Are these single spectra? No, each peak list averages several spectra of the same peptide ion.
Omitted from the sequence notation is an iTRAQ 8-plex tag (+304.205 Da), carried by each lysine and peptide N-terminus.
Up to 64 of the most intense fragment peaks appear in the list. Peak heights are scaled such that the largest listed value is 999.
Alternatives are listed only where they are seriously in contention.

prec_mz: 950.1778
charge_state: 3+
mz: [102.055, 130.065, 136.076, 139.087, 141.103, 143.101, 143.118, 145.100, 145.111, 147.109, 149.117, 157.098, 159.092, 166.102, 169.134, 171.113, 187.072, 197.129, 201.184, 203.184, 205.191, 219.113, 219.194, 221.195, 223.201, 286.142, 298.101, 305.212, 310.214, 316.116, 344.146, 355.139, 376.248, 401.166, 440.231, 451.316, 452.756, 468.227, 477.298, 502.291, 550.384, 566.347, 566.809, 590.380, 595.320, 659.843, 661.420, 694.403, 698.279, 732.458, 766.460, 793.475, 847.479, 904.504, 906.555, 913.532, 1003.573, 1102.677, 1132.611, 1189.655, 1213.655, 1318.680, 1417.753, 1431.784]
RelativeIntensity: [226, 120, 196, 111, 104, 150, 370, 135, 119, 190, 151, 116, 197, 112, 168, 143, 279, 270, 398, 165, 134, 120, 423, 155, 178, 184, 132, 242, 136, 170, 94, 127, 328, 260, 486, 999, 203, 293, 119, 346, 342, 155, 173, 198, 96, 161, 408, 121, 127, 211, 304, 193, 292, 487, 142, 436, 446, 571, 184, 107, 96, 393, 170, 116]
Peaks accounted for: 451.316 = y1+; 550.384 = y2+; 766.460 = y4+; 913.532 = y5+; 1213.655 = y8+; 1431.784 = y10+; 376.248 = b1+; 477.298 = b2+; 590.380 = b3+; 661.420 = b4+; 732.458 = b5+; 847.479 = b6+; 904.504 = b7+; 1003.573 = b8+; 1132.611 = b9+; 1189.655 = b10+; 1318.680 = b11+; 1417.753 = b12+; 286.142 = internal GVE; 298.101 = internal EGE-H2O; 316.116 = internal EGE; 401.166 = internal N[Deamidated]GVE; 102.055 = Imm-E; 305.212 = whole tag
Match: ATLAAN[Deamidated]GVEGEVFASNVFSEVK, near certain, 99%
Modifications: deamidation on N6 | Calculated monoisotopic mass: 2847.5116 Da | Matched intensity: 46% | Protein's organism: Escherichia coli | Stretches of unproven order: F13-A14, S15-V17, S19-E20

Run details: Sample: Escherichia coli. Fragment ions were generated by HCD.